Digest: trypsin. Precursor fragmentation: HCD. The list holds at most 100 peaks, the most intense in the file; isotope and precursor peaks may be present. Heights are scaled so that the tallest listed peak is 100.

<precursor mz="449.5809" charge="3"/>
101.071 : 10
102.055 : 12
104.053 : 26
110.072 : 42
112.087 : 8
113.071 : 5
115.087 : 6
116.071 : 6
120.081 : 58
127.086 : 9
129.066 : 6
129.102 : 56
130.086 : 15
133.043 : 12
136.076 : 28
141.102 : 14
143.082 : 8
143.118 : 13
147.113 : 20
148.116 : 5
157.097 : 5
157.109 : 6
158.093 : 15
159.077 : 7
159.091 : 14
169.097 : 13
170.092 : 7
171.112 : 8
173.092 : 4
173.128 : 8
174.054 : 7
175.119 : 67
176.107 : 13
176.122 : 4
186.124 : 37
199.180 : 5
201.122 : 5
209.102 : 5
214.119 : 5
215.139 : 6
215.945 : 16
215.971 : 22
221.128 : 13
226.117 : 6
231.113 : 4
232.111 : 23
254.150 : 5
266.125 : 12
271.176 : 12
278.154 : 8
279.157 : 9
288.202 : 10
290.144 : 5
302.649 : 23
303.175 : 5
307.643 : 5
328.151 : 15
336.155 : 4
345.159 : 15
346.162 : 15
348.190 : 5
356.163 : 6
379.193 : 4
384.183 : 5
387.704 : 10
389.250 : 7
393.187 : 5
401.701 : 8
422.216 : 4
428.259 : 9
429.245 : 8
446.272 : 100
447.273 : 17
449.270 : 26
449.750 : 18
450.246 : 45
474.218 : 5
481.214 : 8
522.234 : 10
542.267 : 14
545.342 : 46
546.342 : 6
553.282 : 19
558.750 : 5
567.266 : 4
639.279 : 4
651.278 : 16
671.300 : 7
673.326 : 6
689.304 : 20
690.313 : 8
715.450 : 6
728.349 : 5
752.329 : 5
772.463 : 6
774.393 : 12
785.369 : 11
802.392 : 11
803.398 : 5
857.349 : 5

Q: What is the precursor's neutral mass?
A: By the relation M = (m/z − 1.00728) × 3, M is 1345.721 Da.

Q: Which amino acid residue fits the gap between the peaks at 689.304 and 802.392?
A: The interval measures 113.088 and matches leucine or isoleucine (L/I), residue mass 113.084.

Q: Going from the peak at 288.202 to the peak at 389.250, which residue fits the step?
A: The residue mass of threonine (T) is 101.048, which matches the gap of 101.048.

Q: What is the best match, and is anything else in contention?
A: AHHQTGGLVGTLR
Posterior probability: 99%

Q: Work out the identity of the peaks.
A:
* 175.119 = y1
* 288.202 = y2
* 389.250 = y3
* 446.272 = y4
* 545.342 = y5
* 715.450 = y7
* 772.463 = y8
* 209.102 = b2
* 474.218 = b4
* 689.304 = b7
* 345.159 = b7^2
* 802.392 = b8
* 401.701 = b8^2
* 157.109 = y1-18
* 158.093 = y1-17
* 271.176 = y2-17
* 186.124 = y3-18^2
* 428.259 = y4-18
* 429.245 = y4-17
* 328.151 = b3-18
* 307.643 = b6-18^2
* 671.300 = b7-18
* 336.155 = b7-18^2
* 785.369 = b8-17
* 393.187 = b8-17^2
* 101.071 = Imm-Q
* 110.072 = Imm-H
* 112.087 = Imm-R-17
* 176.122 = y1 13C
* 447.273 = y4 13C
* 546.342 = y5 13C
* 690.313 = b7 13C
* 803.398 = b8 13C

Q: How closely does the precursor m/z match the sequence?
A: Since the calculated m/z is 449.5811, the error works out to -0.5 ppm.

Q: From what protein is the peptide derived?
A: Talin (EmuJ_000736000, A0A068Y4U8), residues 164 to 176.